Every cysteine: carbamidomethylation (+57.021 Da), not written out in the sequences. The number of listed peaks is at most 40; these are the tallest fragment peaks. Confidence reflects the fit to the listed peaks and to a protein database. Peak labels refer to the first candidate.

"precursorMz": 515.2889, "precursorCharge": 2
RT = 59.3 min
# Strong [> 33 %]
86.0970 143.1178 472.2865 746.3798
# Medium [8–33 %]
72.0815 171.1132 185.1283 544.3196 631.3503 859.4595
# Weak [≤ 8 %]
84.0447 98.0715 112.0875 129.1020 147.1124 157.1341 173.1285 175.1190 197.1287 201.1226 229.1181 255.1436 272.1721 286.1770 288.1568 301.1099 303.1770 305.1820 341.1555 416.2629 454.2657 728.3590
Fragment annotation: 175.1190 [y1]; 303.1770 [y3]; 416.2629 [y4]; 544.3196 [y6]; 631.3503 [y7]; 746.3798 [y8]; 859.4595 [y9]; 171.1132 [b2]; 728.3590 [y8-H2O]; 143.1178 [a2]; 157.1341 [internal AL-CO]; 185.1283 [internal AL]; 201.1226 [internal ID-CO]; 229.1181 [internal ID]; 72.0815 [imm V]; 86.0970 [imm L/I]; 112.0875 [imm R-NH3]
Sequence: AVIDSGALAGR
Certainty: very strong, 99%
Modifications: none
Matched intensity: 73%
Bond coverage: 7 of 10
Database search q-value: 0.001
Protein match: FAD-binding FR-type domain-containing protein (CHLRE_01g000350v5, A0A2K3E4N1)
Location: 315-325
Protein's organism: Chlamydomonas reinhardtii
Order taken from the database: A1-V2, G6-A7, A9-G10

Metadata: Sample source (organism): Chlamydomonas reinhardtii. Conditions of this sample: material: soluble secretome of mating gametes; extract: SDS-PAGE gel slice, tryptic digest. The peptides result from digestion with trypsin. Instrument | Orbitrap Fusion.